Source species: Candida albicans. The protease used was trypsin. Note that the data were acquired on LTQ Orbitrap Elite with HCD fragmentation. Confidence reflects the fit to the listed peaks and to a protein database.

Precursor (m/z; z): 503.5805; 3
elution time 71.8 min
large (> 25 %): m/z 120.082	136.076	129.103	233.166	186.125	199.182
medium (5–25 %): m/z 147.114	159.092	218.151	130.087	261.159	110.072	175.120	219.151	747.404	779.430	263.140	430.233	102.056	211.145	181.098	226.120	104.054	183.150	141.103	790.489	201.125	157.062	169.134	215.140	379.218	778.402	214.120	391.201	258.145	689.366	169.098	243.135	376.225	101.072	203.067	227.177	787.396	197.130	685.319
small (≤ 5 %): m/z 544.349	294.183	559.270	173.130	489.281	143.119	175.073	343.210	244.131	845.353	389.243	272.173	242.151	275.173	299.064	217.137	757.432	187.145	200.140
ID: FLMSGWNDKPDAK
Match confidence: 99%
PTMs: none
Chemical formula: C68H101N17O20S
Error: +4.4 ppm
Explained intensity: 43%
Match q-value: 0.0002
From protein: Mannan endo-1,6-alpha-mannosidase (CAALFM_C302140CA, A0A1D8PJF0)
Protein positions: 137-149
Observed mass: 1507.720 Da
What each peak is: 147.11 = y1, 218.15 = y2, 430.23 = y4, 787.40 = y7, 559.27 = y10 2+, 261.16 = b2, 129.10 = y1-H2O, 130.09 = y1-NH3, 200.14 = y2-H2O, 201.13 = y2-NH3, 233.17 = a2, 104.05 = imm. M, 120.08 = imm. F, 159.09 = imm. W